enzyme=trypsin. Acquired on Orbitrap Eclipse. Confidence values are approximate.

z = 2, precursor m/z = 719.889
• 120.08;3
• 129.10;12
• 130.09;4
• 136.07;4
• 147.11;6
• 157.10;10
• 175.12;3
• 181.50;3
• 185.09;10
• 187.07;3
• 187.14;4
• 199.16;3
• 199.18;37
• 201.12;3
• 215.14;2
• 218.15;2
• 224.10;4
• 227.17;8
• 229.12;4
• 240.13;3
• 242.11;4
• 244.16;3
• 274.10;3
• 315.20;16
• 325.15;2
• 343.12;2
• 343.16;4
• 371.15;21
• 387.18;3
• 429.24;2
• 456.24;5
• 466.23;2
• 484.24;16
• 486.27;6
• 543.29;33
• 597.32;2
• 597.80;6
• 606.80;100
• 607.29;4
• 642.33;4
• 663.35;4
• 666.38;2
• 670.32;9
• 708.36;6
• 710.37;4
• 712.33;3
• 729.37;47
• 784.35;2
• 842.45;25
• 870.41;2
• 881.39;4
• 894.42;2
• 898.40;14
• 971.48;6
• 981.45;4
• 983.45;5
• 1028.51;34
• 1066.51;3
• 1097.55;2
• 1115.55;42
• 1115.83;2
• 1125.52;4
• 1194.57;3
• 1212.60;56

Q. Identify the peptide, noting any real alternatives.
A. IIPSGELWGGNPAK
P(correct): 0.99
Other contenders: none in contention

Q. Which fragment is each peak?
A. 147.11 y1 | 218.15 y2 | 315.20 y3 | 429.24 y4 | 486.27 y5 | 543.29 y6 | 729.37 y7 | 842.45 y8 | 1028.51 y10 | 1115.55 y11 | 1212.60 y12 | 606.80 y12++ | 663.35 y13++ | 227.17 b2 | 597.32 b6 | 129.10 y1-H2O | 130.09 y1-NH3 | 201.12 y2-NH3 | 597.80 y12-H2O++ | 199.18 a2 | 157.10 int(PS-CO) | 185.09 int(PS) | 187.07 int(GE) | 224.10 int(PSG-H2O) | 242.11 int(PSG) | 274.10 int(SGE) | 371.15 int(PSGE) | 387.18 int(SGEL) | 484.24 int(PSGEL) | 670.32 int(PSGELW)

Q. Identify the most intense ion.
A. m/z 606.80 is identified as y12++, representing the last 12 residues (PSGELWGGNPAK), charge 2+.

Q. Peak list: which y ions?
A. y1, y2, y3, y4, y5, y6, y7, y8, y10, y11, y12 and y13.

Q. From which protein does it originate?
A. Gamma carbonic anhydrase-like 2 (KIW84_070965, A0A9D4VIZ5, Pisum sativum), residues 188 to 201.

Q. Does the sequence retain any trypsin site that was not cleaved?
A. Zero missed sites.